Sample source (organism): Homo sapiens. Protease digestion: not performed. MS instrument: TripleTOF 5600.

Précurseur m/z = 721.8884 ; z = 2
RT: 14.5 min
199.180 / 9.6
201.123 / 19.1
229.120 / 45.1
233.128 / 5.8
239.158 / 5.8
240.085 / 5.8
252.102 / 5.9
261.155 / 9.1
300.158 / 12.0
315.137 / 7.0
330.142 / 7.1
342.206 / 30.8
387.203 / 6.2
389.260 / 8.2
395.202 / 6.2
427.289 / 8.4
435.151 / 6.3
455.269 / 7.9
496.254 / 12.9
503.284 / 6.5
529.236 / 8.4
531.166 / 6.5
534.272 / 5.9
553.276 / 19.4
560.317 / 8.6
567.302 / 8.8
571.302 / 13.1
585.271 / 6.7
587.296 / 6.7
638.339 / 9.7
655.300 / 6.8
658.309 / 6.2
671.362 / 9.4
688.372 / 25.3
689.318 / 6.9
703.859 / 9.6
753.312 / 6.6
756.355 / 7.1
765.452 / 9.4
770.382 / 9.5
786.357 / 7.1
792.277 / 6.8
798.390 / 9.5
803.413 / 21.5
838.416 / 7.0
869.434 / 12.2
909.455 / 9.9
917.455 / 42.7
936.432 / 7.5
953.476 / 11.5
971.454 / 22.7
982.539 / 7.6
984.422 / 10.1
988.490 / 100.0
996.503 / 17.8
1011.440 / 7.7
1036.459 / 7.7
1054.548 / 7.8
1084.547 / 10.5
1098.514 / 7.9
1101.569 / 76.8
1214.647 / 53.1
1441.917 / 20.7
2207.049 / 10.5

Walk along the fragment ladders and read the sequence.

With a charge of 2+, the precursor at m/z 721.8884 amounts to 1441.762 Da as a neutral molecule.

Reading from the C-terminal end, the y series starts at water plus a proton (19.018):
y(n) 389.260: +370.242 = a gap of unknown composition
y(n) 503.284: +114.024 = N
y(n) 560.317: +57.033 = G
y(n) 688.372: +128.055 = Q
y(n) 803.413: +115.041 = D
y(n) 917.455: +114.042 = N
y(n) 988.490: +71.035 = A
y(n) 1101.569: +113.079 = L/I
y(n) 1214.647: +113.078 = L/I
MH+ exceeds the last y ion by 228.12, corresponding to possibly D + L/I, or E + V (order not shown)

b series, read from the N-terminus, beginning at a proton (1.007):
b2 229.120: +228.113 = possibly D + L/I, or E + V, or M + P (order not shown)
b3 342.206: +113.086 = L/I

That gives <gap 228.113>LLANDQGN<gap 370.242>; these steps do not settle the rest. L is written for L/I.

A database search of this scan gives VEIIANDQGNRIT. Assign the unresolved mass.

VE weighs 228.111, for the gap of 228.113.
RIT weighs 370.233, for the gap of 370.242.
Peptide mass: 1441.753 Da (calculated).

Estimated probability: 99%
Peak identities: y9 (988.490) | y10 (1101.569) | y11 (1214.647) | b2 (229.120) | y8 (917.455) | b3 (342.206) | y6 (688.372) | y9-NH3 (971.454) | y7 (803.413) | a2 (201.123) | y10-NH3 (1084.547) | y6-NH3 (671.362) | y5 (560.317) | a4 (427.289) | y3 (389.260) | b4 (455.269) | b10 (1054.548) | y7-NH3 (786.357) | y4 (503.284)